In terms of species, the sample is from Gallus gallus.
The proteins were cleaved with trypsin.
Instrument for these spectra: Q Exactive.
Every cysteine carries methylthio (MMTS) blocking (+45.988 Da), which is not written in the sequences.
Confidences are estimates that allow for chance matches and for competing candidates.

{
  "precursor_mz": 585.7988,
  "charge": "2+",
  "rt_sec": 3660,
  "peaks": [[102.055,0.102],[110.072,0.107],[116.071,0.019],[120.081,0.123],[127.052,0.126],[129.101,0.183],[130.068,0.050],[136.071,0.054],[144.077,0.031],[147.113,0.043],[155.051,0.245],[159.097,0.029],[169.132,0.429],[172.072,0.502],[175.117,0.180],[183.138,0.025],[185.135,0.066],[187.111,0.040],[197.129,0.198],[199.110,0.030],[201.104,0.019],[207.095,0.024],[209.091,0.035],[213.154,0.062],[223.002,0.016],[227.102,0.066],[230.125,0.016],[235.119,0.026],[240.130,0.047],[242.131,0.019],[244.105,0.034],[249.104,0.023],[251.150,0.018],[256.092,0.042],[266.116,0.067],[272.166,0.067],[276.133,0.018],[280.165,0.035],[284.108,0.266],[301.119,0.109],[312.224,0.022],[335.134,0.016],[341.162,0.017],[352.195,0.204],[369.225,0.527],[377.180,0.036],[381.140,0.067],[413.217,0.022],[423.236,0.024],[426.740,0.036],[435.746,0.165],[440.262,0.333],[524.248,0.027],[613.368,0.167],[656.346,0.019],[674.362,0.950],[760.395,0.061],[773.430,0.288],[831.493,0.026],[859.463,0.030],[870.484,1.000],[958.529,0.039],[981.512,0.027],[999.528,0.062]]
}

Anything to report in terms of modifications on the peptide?
No modifications to list.

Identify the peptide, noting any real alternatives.
GNEPVSFAPPR (very strong, 99%)

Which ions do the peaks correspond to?
E immonium = 102.055 | F immonium = 120.081 | a2 = 144.077 | internal PV-CO = 169.132 | b2 = 172.072 | y1 = 175.117 | internal PV = 197.129 | internal EP-CO = 199.110 | internal EP-H2O = 209.091 | internal EP = 227.102 | y3-NH3 = 352.195 | y3 = 369.225 | b4-NH3 = 381.140 | internal FAPP = 413.217 | y4-NH3 = 423.236 | y8-H2O^2 = 426.740 | y8^2 = 435.746 | y4 = 440.262 | y6-H2O = 656.346 | y6 = 674.362 | y7 = 773.430 | y8 = 870.484 | y9-H2O = 981.512 | y9 = 999.528

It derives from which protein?
Myosin-11 (MYH11, P10587), residues 1937 to 1947.